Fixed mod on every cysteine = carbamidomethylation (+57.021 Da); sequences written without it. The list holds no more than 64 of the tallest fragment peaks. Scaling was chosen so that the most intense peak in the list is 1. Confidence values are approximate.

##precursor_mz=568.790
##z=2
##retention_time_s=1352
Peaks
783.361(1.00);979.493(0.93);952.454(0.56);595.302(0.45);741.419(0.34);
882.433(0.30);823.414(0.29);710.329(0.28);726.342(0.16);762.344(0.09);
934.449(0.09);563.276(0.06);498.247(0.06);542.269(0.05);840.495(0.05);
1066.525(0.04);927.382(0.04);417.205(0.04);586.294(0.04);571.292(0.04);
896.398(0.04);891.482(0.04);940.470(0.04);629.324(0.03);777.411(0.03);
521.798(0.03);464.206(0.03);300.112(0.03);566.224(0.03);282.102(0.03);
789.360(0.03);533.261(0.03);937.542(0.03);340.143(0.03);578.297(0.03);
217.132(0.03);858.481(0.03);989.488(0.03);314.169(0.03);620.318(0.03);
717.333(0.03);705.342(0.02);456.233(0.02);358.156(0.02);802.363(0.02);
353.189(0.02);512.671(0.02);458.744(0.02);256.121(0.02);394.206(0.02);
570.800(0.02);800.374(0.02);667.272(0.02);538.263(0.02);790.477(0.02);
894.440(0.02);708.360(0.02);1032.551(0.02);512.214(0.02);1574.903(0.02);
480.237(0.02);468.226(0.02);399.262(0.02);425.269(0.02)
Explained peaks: y4 (498.247) | y5 (595.302) | y6 (710.329) | y7 (823.414) | y8 (952.454) | b3 (314.169) | b5 (542.269) | y4-18 (480.237) | y8-18 (934.449) | b7-18 (708.360) | internal ELD (358.156)
Best candidate: ALELDPSYTK - 99%
Modified residues: none
Theoretical neutral mass: 1135.5761 Da
Cleavages seen: 5 of 9
From protein: J domain-containing protein (PDIGIT_LOCUS6225, A0A9W4UBD0)
Position in protein: 475-484
Protein's organism: Periconia digitata
Observed mass: 1135.565 Da

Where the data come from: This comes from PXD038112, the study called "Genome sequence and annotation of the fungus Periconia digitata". The sample was taken from Periconia digitata. Conditions of this sample: strain: Y3 (CNCM I-4278); material: mycelium. Cleaved with trypsin. Instrument: timsTOF Pro.